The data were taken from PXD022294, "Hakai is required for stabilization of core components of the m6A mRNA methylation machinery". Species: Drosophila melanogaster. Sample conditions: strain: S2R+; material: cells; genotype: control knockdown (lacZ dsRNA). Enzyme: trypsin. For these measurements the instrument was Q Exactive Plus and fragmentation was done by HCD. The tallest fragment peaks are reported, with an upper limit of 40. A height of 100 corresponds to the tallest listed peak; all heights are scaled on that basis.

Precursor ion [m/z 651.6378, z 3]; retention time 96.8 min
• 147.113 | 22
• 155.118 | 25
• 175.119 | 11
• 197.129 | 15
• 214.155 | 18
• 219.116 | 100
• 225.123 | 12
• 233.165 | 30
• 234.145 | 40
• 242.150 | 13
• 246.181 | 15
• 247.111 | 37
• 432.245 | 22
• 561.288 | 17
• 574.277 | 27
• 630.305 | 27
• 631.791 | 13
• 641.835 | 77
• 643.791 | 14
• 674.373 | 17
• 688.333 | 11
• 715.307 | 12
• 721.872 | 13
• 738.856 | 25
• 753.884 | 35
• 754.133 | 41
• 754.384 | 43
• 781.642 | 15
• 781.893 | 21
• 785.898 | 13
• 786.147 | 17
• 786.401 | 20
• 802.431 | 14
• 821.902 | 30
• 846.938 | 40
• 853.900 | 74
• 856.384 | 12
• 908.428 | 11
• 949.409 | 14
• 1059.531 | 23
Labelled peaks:
ion	m/z
y1	147.113
y2	234.145
y7	856.384
y9(2+)	574.277
y10(2+)	631.791
y11(2+)	688.333
y12(2+)	738.856
y14(2+)	853.900
b2	247.111
y14-CH4SO(2+)	821.902
a2	219.116
parent-CH4SO(3+)	630.305
Best match: M(ox)VTETIDYKQM(ox)FAESK 99%
Monoisotopic mass: 1951.8907 Da
Precursor error: +0.4 ppm
Explained intensity: 40%
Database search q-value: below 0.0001
Protein: Dynactin subunit 1 (DCTN1-p150, P13496)
Protein positions: 576-591
Neutral mass: 1951.892 Da
Order not fixed by the main ion series: M1-V2, T3-E4, Y8-K9, Q10-E14